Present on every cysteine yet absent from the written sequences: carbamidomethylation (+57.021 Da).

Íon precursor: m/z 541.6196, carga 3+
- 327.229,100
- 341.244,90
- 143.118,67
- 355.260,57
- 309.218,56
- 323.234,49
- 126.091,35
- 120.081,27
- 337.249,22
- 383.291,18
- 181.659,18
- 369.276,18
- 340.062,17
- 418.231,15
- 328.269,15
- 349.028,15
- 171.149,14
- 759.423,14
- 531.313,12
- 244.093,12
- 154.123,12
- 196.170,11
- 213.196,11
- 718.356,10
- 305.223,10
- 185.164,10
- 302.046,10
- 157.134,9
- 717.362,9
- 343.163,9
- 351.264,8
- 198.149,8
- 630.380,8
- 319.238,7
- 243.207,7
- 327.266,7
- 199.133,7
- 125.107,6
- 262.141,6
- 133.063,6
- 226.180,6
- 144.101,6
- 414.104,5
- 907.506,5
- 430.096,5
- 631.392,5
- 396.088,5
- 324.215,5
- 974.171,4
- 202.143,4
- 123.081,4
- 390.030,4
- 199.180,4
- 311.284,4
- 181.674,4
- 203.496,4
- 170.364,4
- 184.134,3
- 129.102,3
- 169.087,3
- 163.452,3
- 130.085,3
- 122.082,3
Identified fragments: F immonium at 120.081, y1-H2O+ at 129.102, y1-NH3+ at 130.085, b2+ at 244.093, y2+ at 262.141, b3+ at 343.163, y4+ at 418.231, y5+ at 531.313, y6+ at 630.380, b6+ at 717.362, y7+ at 759.423
Suggested sequence: DQVFNLFEVLGVDK
Estimated confidence: 90%
Calculated monoisotopic mass: 1621.8352 Da
Bond coverage: 8 of 13
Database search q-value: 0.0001
Protein: Broad-specificity linear acyl-CoA dehydrogenase FadE5 (fadE5, O53666)
Species: Mycobacterium tuberculosis
Precursor neutral mass: 1621.837 Da

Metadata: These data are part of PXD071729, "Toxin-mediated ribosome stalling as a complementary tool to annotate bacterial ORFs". Sample species: Mycobacterium tuberculosis H37Rv. Proteolysis: trypsin. Instrument | Orbitrap Eclipse.